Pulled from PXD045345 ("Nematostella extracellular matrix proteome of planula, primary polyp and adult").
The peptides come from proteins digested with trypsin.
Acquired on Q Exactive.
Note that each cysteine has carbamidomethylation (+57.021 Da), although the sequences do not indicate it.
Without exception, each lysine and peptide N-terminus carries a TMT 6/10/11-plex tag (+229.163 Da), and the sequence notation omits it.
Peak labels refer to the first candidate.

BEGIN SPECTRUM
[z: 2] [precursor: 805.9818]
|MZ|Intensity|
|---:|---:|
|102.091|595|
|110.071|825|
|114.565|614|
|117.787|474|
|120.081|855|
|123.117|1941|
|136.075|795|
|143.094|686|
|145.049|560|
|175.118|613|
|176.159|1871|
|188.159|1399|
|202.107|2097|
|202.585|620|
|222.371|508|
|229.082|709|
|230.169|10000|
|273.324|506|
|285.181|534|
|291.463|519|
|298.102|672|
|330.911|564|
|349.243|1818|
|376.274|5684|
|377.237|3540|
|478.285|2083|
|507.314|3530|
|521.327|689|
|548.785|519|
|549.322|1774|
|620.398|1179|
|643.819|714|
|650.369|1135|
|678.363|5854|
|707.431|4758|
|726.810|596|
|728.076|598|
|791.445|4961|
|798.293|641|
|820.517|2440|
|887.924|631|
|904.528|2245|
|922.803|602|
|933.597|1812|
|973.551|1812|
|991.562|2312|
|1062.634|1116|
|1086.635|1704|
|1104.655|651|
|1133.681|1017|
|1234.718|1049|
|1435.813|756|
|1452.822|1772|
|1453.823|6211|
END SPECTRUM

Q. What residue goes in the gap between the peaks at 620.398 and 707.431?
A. The distance between the peaks is 87.033, which fits the residue mass of serine (S), 87.032.

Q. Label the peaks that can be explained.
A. imm. F (120.081), intact tag (230.169), a1+ (349.243), y1+ (376.274), b1+ (377.237), b2+ (478.285), y2+ (507.314), a3+ (521.327), b3+ (549.322), y3+ (620.398), a4+ (650.369), b4+ (678.363), y4+ (707.431), b5+ (791.445), y5+ (820.517), b6+ (904.528), y6+ (933.597), b7-H2O+ (973.551), b7+ (991.562), y7+ (1062.634), b8-H2O+ (1086.635), b8+ (1104.655), y8+ (1133.681), y9+ (1234.718)

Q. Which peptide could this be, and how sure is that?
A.
- FTAELISIMK, probability 99%

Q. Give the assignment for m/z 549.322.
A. m/z 549.322, ion b3+, the first 3 residues (FTA), charge 1+.

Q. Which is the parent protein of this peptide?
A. Uncharacterized protein (NEMVEDRAFT_v1g177378, A7RG04), residues 119 to 128.

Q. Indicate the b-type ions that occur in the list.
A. b1, b2, b3, b4, b5, b6, b7 and b8.

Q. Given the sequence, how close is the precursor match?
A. Against the calculated m/z of 805.9832, the error is -1.8 ppm.